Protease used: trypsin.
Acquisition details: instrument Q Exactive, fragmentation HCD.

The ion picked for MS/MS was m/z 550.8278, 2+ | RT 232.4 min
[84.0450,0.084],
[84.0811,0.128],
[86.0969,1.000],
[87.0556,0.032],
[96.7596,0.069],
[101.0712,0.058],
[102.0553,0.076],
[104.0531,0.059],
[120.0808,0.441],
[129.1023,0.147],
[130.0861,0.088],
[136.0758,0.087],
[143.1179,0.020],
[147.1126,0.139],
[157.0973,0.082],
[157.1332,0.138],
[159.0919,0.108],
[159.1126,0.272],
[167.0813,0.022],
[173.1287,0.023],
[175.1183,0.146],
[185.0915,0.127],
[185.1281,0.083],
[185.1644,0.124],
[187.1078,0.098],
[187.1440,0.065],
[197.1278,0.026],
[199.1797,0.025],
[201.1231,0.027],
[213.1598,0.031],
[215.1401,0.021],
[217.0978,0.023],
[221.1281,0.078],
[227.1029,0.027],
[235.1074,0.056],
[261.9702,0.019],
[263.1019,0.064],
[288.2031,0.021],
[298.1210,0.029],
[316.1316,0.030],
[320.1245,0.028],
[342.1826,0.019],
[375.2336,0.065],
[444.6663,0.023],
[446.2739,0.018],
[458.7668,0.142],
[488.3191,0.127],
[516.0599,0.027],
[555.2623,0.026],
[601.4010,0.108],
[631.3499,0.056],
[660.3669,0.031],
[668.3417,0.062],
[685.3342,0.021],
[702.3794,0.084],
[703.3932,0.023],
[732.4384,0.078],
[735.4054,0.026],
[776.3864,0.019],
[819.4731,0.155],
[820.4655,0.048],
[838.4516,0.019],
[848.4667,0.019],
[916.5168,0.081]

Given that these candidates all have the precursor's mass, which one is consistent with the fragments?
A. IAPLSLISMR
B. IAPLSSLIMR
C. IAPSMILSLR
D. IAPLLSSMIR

C (IAPSMILSLR). For the b and y ions, the match counts are 5 for A, 5 for B, 10 for C and 6 for D.

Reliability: secure
Fragment annotation: 86.0969 [immonium L/I]; 819.4731 [y7]; 175.1183 [y1]; 458.7668 [y8 2+]; 157.1332 [a2]; 488.3191 [y4]; 185.0915 [internal PS]; 601.4010 [y5]; 185.1281 [b2]; 157.0973 [internal PS-CO]; 916.5168 [y8]; 732.4384 [y6]; 375.2336 [y3]; 104.0531 [immonium M]; 316.1316 [internal PSM]; 298.1210 [internal PSM-H2O]; 201.1231 [internal LS]; 173.1287 [internal LS-CO]; 167.0813 [internal PS-H2O]; 288.2031 [y2]